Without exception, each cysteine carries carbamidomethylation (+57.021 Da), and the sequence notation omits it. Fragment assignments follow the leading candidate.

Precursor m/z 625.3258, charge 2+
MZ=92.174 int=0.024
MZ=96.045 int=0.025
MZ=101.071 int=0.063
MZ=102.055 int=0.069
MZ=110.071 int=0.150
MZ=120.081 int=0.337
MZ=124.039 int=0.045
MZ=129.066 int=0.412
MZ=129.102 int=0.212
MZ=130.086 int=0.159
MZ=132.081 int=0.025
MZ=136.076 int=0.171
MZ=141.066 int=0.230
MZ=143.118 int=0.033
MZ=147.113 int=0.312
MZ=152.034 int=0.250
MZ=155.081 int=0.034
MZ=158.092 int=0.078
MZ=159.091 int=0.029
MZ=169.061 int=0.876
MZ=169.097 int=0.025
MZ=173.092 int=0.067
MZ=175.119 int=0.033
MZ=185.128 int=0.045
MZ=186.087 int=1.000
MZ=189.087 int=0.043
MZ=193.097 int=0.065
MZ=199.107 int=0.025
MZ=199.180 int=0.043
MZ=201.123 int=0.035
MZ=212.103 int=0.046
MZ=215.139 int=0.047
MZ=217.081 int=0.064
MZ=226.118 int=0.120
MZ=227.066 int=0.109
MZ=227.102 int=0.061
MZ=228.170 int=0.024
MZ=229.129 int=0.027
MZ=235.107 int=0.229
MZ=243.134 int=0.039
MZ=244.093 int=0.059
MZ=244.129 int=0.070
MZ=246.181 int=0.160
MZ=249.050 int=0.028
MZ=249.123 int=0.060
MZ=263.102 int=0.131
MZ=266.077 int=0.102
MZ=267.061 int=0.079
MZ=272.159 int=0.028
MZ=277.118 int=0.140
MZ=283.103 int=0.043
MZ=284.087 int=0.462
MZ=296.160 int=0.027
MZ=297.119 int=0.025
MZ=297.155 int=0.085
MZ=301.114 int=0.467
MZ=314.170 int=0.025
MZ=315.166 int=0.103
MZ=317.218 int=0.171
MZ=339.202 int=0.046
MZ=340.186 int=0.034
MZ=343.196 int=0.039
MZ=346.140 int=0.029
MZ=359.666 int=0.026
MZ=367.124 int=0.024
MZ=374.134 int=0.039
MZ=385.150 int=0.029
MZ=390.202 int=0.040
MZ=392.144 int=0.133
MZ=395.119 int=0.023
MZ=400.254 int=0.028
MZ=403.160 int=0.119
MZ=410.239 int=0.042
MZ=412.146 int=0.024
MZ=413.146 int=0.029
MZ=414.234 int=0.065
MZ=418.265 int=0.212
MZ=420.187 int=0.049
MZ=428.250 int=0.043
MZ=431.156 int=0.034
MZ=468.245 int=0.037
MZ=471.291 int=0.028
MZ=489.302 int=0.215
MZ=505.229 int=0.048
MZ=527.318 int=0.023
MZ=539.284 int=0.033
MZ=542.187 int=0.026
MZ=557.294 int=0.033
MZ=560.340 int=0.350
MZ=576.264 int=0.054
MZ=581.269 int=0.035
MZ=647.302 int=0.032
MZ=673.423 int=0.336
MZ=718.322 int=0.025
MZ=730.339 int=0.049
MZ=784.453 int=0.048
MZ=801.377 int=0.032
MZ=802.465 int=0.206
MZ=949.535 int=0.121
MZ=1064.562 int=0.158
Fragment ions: y1 +K = 147.11 | y2 +V = 246.18 | y3 +A = 317.22 | y4 +T = 418.27 | y5 +A = 489.30 | y6 +A = 560.34 | y7 +L = 673.42 | y8 +E = 802.47 | y9 +F = 949.54 | y10 +D = 1064.56 | b2 +GQ = 186.09 | b3 +D = 301.11 | y1-H2O = 129.10 | y1-NH3 = 130.09 | y2-H2O = 228.17 | y4-H2O = 400.25 | y5-H2O = 471.29 | y6-NH3 2+ = 272.16 | y8-H2O = 784.45 | b2-NH3 = 169.06 | b3-H2O = 283.10 | b3-NH3 = 284.09 | b4-NH3 = 431.16 | a2 = 158.09 | int. AT-H2O = 155.08 | int. AT = 173.09 | int. LA = 185.13 | int. EL-CO = 215.14 | int. AAT-H2O = 226.12 | int. DF-CO = 235.11 | int. EL = 243.13 | int. QD = 244.09 | int. AAT = 244.13 | int. FE-CO = 249.12 | int. DF = 263.10 | int. FE = 277.12 | int. ELA-H2O = 296.16 | int. ELA = 314.17 | int. AATA = 315.17 | int. ATAV = 343.20 | int. DFE-H2O = 374.13 | int. FEL = 390.20 | int. DFE = 392.14 | int. DFEL = 505.23 | Imm-Q = 101.07 | Imm-E = 102.06 | Imm-F = 120.08
Assignment: GQDFELAATAVK (near certain, 99%)
Elemental formula: C55H88N14O19
Mass error: +1.6 ppm
Bond coverage: 10 of 11
Neutral mass: 1248.637 Da
Residues whose order the peaks leave open: G1-Q2

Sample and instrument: Species sampled: Aliivibrio salmonicida LFI1238. Sample details: strain: LFI1238; medium: minimal medium with 1% beta-chitin as sole carbon source; time: mid-exponential phase. Proteolysis was carried out with trypsin. Recorded with HCD fragmentation (instrument: Q Exactive).